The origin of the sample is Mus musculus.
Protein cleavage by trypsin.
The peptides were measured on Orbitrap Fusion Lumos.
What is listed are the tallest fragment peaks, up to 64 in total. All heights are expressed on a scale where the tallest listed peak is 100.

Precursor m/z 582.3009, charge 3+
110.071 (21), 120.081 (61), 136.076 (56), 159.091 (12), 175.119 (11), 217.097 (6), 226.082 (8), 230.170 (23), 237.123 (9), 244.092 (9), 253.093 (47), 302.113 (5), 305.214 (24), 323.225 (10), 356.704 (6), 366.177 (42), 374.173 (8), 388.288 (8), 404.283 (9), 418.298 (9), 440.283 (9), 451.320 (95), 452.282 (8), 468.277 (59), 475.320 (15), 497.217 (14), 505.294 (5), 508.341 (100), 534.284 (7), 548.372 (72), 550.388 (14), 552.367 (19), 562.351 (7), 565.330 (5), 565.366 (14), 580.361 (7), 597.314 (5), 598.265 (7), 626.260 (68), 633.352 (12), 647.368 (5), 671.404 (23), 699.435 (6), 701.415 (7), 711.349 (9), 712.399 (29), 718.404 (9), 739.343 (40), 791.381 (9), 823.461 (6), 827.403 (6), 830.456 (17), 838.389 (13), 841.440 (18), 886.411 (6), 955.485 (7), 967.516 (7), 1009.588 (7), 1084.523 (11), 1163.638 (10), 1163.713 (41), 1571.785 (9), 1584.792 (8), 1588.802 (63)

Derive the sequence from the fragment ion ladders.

The precursor ion (m/z 582.3009, charge 3+) has a neutral mass of 1743.881 Da.

y ladder, read from the C-terminal end, beginning with water plus a proton (19.018):
y1 451.320: +432.302 = K(+304.21)
y2 508.341: +57.021 = G
y3 671.404: +163.063 = Y
Delta mass, final y ion to intact peptide (MH+): 1073.48 = a gap that this step does not resolve

b series, N-terminal residue first, counted from a proton (1.007):
b2 253.093: +252.086 = a mass that would fit D + H
b3 366.177: +113.084 = L/I
b4 497.217: +131.040 = M
b5 626.260: +129.043 = E
b6 739.343: +113.083 = L/I
b7 886.411: +147.068 = F

From b 886.411, y 671.404 and the neutral mass: 188.08 = a mass that would fit G + M, or S + T

Partial sequence: <gap 252.086>LMELF<gap 188.08>YGK(+304.21). L stands for leucine or isoleucine, which have the same mass.

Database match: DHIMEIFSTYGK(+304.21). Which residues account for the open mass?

252.086 = DH (calculated 252.086)
188.08 = ST (calculated 188.080)
The whole peptide comes to 1743.883 Da, against 1743.881 measured.

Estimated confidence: very high
Assigned peaks: 110.071 -> imm(H), 120.081 -> imm(F), 136.076 -> imm(Y), 253.093 -> b2, 305.214 -> cleaved tag, 366.177 -> b3, 374.173 -> int(IME), 451.320 -> y1, 497.217 -> b4, 508.341 -> y2, 598.265 -> a5, 626.260 -> b5, 671.404 -> y3, 711.349 -> a6, 739.343 -> b6, 886.411 -> b7